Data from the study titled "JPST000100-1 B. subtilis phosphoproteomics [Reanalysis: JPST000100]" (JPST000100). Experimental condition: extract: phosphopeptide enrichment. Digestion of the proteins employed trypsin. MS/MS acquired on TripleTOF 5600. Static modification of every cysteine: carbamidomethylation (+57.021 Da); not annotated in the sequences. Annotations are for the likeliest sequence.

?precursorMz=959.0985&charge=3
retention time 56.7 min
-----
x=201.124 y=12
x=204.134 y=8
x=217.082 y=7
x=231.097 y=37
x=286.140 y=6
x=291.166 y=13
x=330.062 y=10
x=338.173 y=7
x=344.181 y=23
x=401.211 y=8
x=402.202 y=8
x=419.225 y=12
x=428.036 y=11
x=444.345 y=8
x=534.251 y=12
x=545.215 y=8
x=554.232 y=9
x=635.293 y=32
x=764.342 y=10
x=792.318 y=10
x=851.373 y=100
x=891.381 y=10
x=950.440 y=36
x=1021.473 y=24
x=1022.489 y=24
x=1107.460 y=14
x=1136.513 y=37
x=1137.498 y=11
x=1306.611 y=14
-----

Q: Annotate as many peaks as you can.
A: 201.124 (int VT), 204.134 (y2), 217.082 (int DT), 231.097 (int TE), 286.140 (int DGL), 291.166 (y3), 401.211 (y4-H2O), 402.202 (y4-NH3), 419.225 (y4), 534.251 (y5), 554.232 (b10²⁺), 635.293 (y6), 764.342 (y7), 792.318 (b7), 851.373 (y8), 891.381 (b8), 950.440 (y9), 1021.473 (y10), 1107.460 (b10), 1136.513 (y11), 1306.611 (y13)

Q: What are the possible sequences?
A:
* M[Oxidation]KDTEGNVTDIAYDGLDAVSETDQSGK (very strong, 99%)

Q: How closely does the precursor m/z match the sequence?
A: The computed m/z is 959.0977; the error is therefore +0.8 ppm.

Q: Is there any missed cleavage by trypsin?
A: The enzyme failed to cut after K2, giving a count of 1.